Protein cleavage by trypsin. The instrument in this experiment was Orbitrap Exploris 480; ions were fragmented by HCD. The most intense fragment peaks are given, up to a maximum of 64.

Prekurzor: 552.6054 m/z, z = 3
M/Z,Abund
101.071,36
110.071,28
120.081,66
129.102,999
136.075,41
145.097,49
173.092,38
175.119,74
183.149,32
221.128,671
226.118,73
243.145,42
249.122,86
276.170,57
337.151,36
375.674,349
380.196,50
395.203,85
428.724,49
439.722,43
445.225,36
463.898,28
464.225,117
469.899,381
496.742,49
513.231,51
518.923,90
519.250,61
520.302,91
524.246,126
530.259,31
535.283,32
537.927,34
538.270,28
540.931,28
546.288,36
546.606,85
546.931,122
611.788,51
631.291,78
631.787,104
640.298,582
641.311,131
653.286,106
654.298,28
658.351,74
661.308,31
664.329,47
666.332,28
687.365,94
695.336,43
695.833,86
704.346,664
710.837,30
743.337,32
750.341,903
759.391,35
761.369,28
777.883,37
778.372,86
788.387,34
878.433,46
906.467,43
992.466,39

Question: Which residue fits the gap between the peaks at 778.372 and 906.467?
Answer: The residue matching the gap of 128.095 is lysine (K), residue mass 128.095.

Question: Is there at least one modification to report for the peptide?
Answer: No, none.

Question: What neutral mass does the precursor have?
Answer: 1654.794 Da, obtained as 3 × (m/z − 1.00728).

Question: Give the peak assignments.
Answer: 750.341 y6, 221.128 a2, 704.346 y12++, 640.298 y11++, 469.899 y12+++, 375.674 y6++, 524.246 y4, 546.931 p-NH3+++, 653.286 y5, 631.787 y11-NH3++, 518.923 y13+++, 249.122 b2, 695.833 y12-NH3++, 778.372 b7, 546.606 p-H2O+++, 395.203 y3, 631.291 y11-H2O++, 175.119 y1, 120.081 Imm-F, 276.170 FK internal, 611.788 y10++, 496.742 y8++, 664.329 b6, 878.433 y7, 439.722 y7++, 906.467 b8, 695.336 y12-H2O++, 243.145 NK internal, 136.075 Imm-Y, 777.883 y13++, 445.225 b8-NH3++, 535.283 b5

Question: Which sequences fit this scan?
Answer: TFKGTENKPEEGYR, probability 0.99